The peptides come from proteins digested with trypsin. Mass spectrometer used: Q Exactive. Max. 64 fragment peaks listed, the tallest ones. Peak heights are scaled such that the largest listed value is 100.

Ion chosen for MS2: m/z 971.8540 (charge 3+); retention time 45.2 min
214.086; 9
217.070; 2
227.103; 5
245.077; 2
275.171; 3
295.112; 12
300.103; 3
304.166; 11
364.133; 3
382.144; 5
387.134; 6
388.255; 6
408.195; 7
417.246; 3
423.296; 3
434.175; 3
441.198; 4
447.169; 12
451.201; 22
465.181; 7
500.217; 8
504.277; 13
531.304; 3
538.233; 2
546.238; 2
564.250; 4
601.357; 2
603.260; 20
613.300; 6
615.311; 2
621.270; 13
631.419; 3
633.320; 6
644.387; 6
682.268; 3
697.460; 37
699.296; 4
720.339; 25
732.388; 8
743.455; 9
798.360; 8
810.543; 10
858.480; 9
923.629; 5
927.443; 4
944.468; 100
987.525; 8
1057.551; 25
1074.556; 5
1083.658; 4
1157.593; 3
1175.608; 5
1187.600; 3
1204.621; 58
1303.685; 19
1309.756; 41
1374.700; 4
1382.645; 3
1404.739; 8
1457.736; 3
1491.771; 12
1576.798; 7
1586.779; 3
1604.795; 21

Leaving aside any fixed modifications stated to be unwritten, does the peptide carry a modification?
Yes. Modification(s): carbamidomethylation on C17.

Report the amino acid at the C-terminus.
Lysine, K.

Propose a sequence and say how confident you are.
FRQVLVDESTQATEPEC(cam)LIPLVLGAK
Probability: 99%
Next best: none

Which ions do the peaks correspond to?
275.171 (y3) | 387.134 (PEC(cam) internal) | 388.255 (y4) | 423.296 (IPLV internal) | 500.217 (PEC(cam)L internal) | 531.304 (b4) | 613.300 (PEC(cam)LI internal) | 644.387 (b5) | 697.460 (y7) | 743.455 (b6) | 810.543 (y8) | 858.480 (b7) | 923.629 (y9) | 987.525 (b8) | 1074.556 (b9) | 1083.658 (y10) | 1175.608 (b10) | 1309.756 (y12) | 1374.700 (b12) | 1457.736 (b13-H2O) | 1576.798 (a14) | 1586.779 (b14-H2O) | 1604.795 (b14)

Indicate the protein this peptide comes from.
Uncharacterized protein (LOC112273254, A0A2K1IVG6, Physcomitrium patens), residues 696 to 721; number of other genes with the same peptide: 1.

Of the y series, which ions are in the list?
y3, y4, y7, y8, y9, y10 and y12.